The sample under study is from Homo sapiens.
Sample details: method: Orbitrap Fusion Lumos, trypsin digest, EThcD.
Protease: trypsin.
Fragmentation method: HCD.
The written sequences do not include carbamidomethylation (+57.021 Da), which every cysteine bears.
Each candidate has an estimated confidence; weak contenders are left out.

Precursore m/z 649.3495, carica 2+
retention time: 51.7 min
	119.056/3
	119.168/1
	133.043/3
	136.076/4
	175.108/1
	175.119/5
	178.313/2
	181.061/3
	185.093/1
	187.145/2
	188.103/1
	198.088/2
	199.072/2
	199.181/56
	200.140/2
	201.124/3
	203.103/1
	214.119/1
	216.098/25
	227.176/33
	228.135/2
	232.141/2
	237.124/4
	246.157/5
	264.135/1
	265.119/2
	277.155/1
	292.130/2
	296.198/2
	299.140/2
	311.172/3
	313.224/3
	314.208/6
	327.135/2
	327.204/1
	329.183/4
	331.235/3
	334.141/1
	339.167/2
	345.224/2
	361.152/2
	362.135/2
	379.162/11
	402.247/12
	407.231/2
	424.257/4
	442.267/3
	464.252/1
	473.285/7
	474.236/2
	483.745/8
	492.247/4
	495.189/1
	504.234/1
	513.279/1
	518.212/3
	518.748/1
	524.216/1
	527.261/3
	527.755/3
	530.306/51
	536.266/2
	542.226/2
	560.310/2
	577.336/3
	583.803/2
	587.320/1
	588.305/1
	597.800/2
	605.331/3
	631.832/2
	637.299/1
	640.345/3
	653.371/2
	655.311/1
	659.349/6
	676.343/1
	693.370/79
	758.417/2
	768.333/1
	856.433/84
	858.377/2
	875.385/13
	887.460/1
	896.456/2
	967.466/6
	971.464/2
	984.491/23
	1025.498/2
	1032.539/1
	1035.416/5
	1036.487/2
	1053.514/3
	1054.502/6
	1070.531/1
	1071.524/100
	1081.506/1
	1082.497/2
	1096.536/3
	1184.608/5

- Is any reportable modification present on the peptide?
  None.

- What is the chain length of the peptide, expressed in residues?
  The peptide has 12 residues.

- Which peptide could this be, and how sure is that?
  {"LLSQYYGAGVAR": "99%"}

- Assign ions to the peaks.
  1071.52 (y10), 856.43 (y8), 693.37 (y7), 199.18 (a2), 530.31 (y6), 227.18 (b2), 216.10 (internal SQ), 984.49 (y9), 402.25 (y4), 379.16 (internal SQY), 473.29 (y5), 1054.50 (y10-NH3), 314.21 (b3), 967.47 (y9-NH3), 1184.61 (y11), 246.16 (y2), 175.12 (y1), 424.26 (b4-H2O), 492.25 (internal LSQY), 329.18 (internal LSQ), 136.08 (Imm-Y), 605.33 (b5), 1053.51 (y10-H2O), 527.76 (y10-NH3++), 311.17 (internal LSQ-H2O), 527.26 (y10-H2O++), 442.27 (b4), 640.35 (precursor-H2O++), 577.34 (a5), 201.12 (internal LS), 361.15 (internal SQY-H2O), 228.14 (internal AGV), 896.46 (b8), 198.09 (internal SQ-H2O), 296.20 (b3-H2O), 583.80 (y11-H2O++), 327.14 (internal YY), 536.27 (y10++), 299.14 (internal YY-CO), 345.22 (y3), 292.13 (internal QY), 542.23 (internal SQYY), 587.32 (b5-H2O), 676.34 (y7-NH3), 264.14 (internal QY-CO), 513.28 (y6-NH3), 588.31 (b5-NH3), 188.10 (internal SQ-CO)

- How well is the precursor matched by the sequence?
  The deviation from the calculated m/z of 649.3486 is +1.4 ppm.

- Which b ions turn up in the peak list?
  b2, b3, b4, b5 and b8.